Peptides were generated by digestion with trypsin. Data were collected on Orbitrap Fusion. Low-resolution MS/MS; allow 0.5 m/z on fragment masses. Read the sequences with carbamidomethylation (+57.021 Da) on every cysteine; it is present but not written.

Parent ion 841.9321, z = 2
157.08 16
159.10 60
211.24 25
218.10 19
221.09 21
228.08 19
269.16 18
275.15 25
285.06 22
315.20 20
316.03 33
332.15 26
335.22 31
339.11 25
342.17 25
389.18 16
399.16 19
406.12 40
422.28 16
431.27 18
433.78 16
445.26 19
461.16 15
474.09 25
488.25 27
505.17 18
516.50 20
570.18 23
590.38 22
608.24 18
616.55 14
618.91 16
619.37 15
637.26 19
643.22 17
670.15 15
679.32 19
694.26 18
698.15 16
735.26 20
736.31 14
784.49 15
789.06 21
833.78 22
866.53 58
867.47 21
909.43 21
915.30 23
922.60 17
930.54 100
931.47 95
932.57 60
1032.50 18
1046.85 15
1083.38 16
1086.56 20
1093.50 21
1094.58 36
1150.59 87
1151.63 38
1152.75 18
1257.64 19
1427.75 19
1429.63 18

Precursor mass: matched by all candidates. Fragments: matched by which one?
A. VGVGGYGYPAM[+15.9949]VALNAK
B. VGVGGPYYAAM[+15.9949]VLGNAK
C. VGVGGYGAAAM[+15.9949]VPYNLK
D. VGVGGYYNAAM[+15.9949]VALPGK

Final answer: A, VGVGGYGYPAM[+15.9949]VALNAK. b and y ions with a match: 11 for A, 6 for B, 5 for C and 3 for D.

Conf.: high, 99%
Peaks accounted for: 157.08 -> b2+; 218.10 -> y2+; 228.08 -> a3+; 285.06 -> a4+; 315.20 -> y3-NH3+; 332.15 -> y3+; 342.17 -> a5+; 445.26 -> y4+; 505.17 -> a6+; 516.50 -> y5+; 590.38 -> b7+; 735.26 -> b8-H2O+; 930.54 -> y9+; 1093.50 -> y10+; 1150.59 -> y11+; 1151.63 -> y11+ iso1; 1427.75 -> y14+